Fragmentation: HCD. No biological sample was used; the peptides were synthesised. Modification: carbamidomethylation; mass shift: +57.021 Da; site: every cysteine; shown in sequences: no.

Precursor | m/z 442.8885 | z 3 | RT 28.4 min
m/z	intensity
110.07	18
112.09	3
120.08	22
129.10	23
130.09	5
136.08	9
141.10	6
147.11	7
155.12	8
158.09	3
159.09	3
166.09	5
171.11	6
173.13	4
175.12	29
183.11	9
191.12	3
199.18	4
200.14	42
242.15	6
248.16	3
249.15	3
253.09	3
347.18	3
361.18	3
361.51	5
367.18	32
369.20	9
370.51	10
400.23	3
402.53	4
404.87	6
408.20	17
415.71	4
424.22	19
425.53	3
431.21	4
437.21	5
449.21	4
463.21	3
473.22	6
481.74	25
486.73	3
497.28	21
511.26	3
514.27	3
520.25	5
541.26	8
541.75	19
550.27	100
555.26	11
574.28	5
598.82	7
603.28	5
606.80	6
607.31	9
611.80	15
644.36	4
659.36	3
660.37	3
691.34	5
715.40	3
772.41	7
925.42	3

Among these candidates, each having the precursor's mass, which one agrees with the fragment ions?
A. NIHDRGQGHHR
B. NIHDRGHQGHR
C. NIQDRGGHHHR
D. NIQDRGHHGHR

Choice B (NIHDRGHQGHR). Matches among the b and y ions: 7 for A, 9 for B, 3 for C and 4 for D.

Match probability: 99%
Labelled peaks: 110.07 H immonium | 112.09 R-NH3 immonium | 158.09 y1-NH3+ | 175.12 y1+ | 200.14 a2+ | 253.09 internal-HD | 347.18 b6++ | 367.18 y9+++ | 369.20 y3+ | 404.87 y10+++ | 415.71 b7++ | 424.22 y7++ | 437.21 parent-NH3+++ | 473.22 y8-NH3++ | 481.74 y8++ | 541.26 y9-H2O++ | 541.75 y9-NH3++ | 550.27 y9++ | 606.80 y10++ | 691.34 y6+